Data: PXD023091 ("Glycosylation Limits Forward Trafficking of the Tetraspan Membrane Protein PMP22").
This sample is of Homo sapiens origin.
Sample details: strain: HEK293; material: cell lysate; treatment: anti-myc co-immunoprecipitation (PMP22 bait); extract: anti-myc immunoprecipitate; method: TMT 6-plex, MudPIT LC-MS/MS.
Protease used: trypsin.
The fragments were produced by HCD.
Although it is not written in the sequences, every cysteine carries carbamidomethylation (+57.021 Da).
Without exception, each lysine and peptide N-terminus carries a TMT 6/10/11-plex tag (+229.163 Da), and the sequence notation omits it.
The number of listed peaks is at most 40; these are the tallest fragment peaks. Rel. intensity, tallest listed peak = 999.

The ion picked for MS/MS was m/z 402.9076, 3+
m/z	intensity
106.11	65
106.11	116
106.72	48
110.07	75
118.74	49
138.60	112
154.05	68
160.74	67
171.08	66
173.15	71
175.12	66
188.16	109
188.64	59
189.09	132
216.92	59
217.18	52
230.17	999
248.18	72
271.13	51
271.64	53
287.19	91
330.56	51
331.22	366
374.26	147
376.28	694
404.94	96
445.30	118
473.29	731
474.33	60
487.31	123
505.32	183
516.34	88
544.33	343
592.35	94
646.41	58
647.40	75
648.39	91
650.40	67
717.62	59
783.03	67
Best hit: TAAAASEK
Assignment confidence: 0.98
Modified residues: only the fixed ones
Bonds covered: 6 of 7
From protein: Leydig cell tumor 10 kDa protein homolog (C19orf53, Q9UNZ5)
Protein's organism: Homo sapiens
Precursor neutral mass: 1205.701 Da
Stretches of unproven order: none
Fragment matches:
y1^2 188.64
tag ion 230.17
b1 331.22
a2 374.26
y1 376.28
a3 445.30
b3 473.29
y2-18 487.31
y2 505.32
a4 516.34
b4 544.33
y3 592.35